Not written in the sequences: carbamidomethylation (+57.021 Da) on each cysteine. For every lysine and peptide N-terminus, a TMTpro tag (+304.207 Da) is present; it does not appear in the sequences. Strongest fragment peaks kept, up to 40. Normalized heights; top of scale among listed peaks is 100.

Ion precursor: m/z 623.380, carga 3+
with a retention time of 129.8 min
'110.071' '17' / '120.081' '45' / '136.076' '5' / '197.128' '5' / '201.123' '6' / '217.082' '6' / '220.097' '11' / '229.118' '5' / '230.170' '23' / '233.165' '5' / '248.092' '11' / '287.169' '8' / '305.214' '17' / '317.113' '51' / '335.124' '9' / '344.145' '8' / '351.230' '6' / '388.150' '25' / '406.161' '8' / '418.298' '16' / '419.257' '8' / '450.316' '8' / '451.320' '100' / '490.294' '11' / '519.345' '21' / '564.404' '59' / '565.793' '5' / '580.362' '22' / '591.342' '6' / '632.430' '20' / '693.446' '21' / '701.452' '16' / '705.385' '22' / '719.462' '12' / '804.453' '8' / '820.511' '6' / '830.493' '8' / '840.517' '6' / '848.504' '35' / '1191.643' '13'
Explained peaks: 201.12 internal LS, 217.08 internal SE, 229.12 internal LD, 305.21 tag ion, 344.15 internal LDD, 418.30 b1, 451.32 y1, 519.35 b2, 564.40 y2, 632.43 b3, 701.45 b4-18, 719.46 b4, 820.51 a5, 830.49 b5-18, 848.50 b5, 1191.64 b8
Ranked matches:
1. LTLSELDDIIK [0.99]
Share of listed intensity explained: 50% | Backbone bonds with an ion: 8 of 10 | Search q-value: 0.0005 | Protein: Laminin subunit alpha-4 (LAMA4, Q16363) | Location: 546-556 | Protein's organism: Homo sapiens | Precursor neutral mass: 1867.118 Da | Residues whose order the peaks leave open: L6-D8

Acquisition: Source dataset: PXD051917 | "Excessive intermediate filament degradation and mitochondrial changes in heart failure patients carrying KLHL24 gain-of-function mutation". Sampled organism(s): Homo sapiens. Protein cleavage by trypsin. Spectra were recorded on Orbitrap Exploris 480 using HCD fragmentation.